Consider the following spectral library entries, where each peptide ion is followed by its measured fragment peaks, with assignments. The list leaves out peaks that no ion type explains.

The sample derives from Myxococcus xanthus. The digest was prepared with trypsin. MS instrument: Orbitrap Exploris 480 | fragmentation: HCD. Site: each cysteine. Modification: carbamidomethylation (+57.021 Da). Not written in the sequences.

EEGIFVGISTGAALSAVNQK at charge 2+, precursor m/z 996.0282
pk 258.1437 101 <y2-NH3>
pk 259.0924 72 <b2>
pk 261.1601 28 <int IF>
pk 275.1719 34 <y2>
pk 298.1033 92 <b3-H2O>
pk 300.1552 45 <int EGI>
pk 304.1650 42 <int FVG>
pk 316.1137 235 <b3>
pk 318.1815 73 <int GIF>
pk 357.2143 56 <int VGIS>
pk 372.1866 43 <y3-NH3>
pk 389.2123 179 <y3>
pk 401.2031 173 <a4>
pk 411.1862 244 <b4-H2O>
pk 417.2490 68 <int GIFV>
pk 429.2002 206 <b4>
pk 447.2222 47 <int EGIF>
pk 488.2831 102 <y4>
pk 548.2706 105 <a5>
pk 558.2542 196 <b5-H2O>
pk 576.2645 127 <b5>
pk 629.3280 42 <y6-NH3>
pk 646.3517 237 <y6>
pk 657.3262 95 <b6-H2O>
pk 675.3336 122 <b6>
pk 704.3646 47 <a7>
pk 714.3472 89 <b7-H2O>
pk 732.3521 106 <b7>
pk 759.4366 145 <y7>
pk 817.4447 53 <a8>
pk 830.4734 128 <y8>
pk 845.4368 95 <b8>
pk 901.5168 79 <y9>
pk 914.4669 25 <b9-H2O>
pk 932.4789 28 <b9>
pk 958.5297 239 <y10>
pk 1042.5620 25 <y11-NH3>
pk 1059.5789 215 <y11>
pk 1129.5940 40 <y12-NH3>
pk 1146.6104 776 <y12>
pk 1259.6879 161 <y13>
pk 1298.6935 39 <y14-H2O>
pk 1299.6882 52 <y14-NH3>
pk 1316.7161 999 <y14>
pk 1415.7872 292 <y15>
pk 1562.8517 243 <y16>
pk 1563.8578 264 <y16 isotope>
Reliability: 0.99